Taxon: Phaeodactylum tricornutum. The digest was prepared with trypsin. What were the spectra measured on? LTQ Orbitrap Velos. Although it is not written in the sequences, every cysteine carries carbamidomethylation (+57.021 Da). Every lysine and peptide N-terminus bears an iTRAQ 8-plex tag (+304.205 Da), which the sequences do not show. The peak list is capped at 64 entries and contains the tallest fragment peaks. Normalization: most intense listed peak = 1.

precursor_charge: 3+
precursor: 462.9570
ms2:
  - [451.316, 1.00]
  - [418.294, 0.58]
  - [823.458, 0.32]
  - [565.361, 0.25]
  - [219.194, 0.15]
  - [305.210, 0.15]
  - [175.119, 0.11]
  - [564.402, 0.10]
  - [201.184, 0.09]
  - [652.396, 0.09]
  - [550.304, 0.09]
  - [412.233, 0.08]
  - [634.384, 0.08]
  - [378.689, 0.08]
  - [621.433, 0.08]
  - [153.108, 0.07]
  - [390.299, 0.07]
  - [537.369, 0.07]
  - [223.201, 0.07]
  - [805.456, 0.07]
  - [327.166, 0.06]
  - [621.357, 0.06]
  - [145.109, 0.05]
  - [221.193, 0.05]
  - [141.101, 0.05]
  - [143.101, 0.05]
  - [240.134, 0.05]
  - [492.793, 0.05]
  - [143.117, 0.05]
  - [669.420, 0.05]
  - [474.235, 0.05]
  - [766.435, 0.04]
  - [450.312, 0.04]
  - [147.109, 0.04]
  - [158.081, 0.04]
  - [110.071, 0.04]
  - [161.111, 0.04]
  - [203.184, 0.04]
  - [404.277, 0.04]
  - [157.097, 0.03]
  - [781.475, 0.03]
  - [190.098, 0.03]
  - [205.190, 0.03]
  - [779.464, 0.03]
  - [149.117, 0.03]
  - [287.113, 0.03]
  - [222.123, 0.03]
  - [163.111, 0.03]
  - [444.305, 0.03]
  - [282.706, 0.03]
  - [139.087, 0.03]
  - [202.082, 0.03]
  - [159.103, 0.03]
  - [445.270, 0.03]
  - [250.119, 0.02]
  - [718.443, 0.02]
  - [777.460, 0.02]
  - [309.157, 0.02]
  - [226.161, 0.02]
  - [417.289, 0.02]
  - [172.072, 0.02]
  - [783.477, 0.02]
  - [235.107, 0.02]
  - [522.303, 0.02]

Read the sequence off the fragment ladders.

The precursor sits at m/z 462.9570 with charge 3+, so the neutral mass is 1385.849 Da.

b series, reading in from the N-terminus, initial value a proton (1.007):
b1 418.294: +417.287 = L/I with the terminal +304.21
b2 565.361: +147.067 = F
b3 652.396: +87.035 = S
b4 766.435: +114.039 = N
b5 823.458: +57.023 = G
Spacing between the final b ion and MH+ minus water: 545.39 = a mass that would fit K(+304.21) + L/I

Combined: LFSNG[gap 545.39]. These steps give only the mass of each gap. I and L are not distinguished.

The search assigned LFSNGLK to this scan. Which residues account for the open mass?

545.39 = LK[+304.2054] (calculated 545.384)
Total: 1385.849 Da calculated, 1385.849 Da from the precursor.

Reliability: 99%
Interpreted peaks:
m/z 451.32: y1
m/z 418.29: b1
m/z 823.46: b5
m/z 565.36: b2
m/z 305.21: tag ion
m/z 564.40: y2
m/z 652.40: b3
m/z 634.38: b3-18
m/z 390.30: a1
m/z 537.37: a2
m/z 805.46: b5-18
m/z 766.44: b4
m/z 282.71: y2^2
m/z 202.08: int SN
m/z 718.44: y4-17
m/z 226.16: y1^2
m/z 172.07: int NG
m/z 235.11: int FS